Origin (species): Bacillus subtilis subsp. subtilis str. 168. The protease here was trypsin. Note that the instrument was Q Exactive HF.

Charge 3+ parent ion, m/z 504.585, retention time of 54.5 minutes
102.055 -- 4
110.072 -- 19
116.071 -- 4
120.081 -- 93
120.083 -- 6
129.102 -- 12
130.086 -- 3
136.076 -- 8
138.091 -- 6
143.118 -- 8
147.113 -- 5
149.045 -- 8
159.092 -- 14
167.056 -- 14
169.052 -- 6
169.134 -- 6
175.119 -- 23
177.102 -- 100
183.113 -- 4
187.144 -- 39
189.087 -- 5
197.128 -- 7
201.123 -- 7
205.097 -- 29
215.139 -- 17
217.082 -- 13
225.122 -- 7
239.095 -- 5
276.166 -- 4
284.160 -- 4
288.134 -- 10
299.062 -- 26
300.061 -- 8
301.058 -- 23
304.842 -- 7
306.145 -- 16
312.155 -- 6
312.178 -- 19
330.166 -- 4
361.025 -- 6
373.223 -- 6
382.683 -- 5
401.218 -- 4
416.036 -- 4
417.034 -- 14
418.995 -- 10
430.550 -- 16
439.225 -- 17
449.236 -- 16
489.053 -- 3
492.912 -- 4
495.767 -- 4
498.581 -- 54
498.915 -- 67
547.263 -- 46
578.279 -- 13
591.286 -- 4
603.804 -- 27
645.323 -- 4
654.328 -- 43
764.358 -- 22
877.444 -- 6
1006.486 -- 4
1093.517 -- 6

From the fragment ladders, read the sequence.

The neutral mass is 1510.733 Da for the 3+ precursor at m/z 504.585.

Start at 19.018 (water plus a proton) and follow the y series from the C-terminus:
y1 175.119: +156.101 = R
y2 312.178: +137.059 = H
y3 449.236: +137.058 = H
y4 578.279: +129.043 = E
y5 764.358: +186.079 = W
y6 877.444: +113.086 = L/I
y7 1006.486: +129.042 = E
y8 1093.517: +87.031 = S
Intact peptide (MH+) less the final y ion: 418.22 = residues left unassigned

With a proton (1.007) as the starting point, the b ladder from the N-terminus reads:
b2 205.097: +204.090 = possibly F + G
b3 306.145: +101.048 = T

The complement of y 1093.517 lies 113.09 from b 306.145: L/I

The steps fix <gap 204.090>TLSELWEHHR, where a mass stands for residues that they leave open. I and L are not distinguished.

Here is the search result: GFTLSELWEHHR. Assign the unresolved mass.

GF accounts for the 204.090 gap (calc. 204.090).
Calculated mass 1510.732 Da; observed 1510.733 Da.

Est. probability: 99%
Ions assigned:
m/z 175.12: y1
m/z 312.18: y2
m/z 449.24: y3
m/z 225.12: y3++
m/z 578.28: y4
m/z 764.36: y5
m/z 382.68: y5++
m/z 877.44: y6
m/z 439.23: y6++
m/z 1006.49: y7
m/z 1093.52: y8
m/z 547.26: y8++
m/z 603.80: y9++
m/z 654.33: y10++
m/z 205.10: b2
m/z 306.15: b3
m/z 645.32: y10-H2O++
m/z 288.13: b3-H2O
m/z 401.22: b4-H2O
m/z 177.10: a2
m/z 498.58: precursor-H2O+++
m/z 183.11: LS-H2O internal
m/z 187.14: TL-CO internal
m/z 189.09: SE-CO internal
m/z 197.13: TL-H2O internal
m/z 201.12: LS internal
m/z 215.14: TL internal
m/z 217.08: SE internal
m/z 312.16: LSE-H2O internal
m/z 330.17: LSE internal
m/z 102.06: imm. E
m/z 110.07: imm. H
m/z 120.08: imm. F
m/z 159.09: imm. W
m/z 498.92: precursor-H2O+++ M+1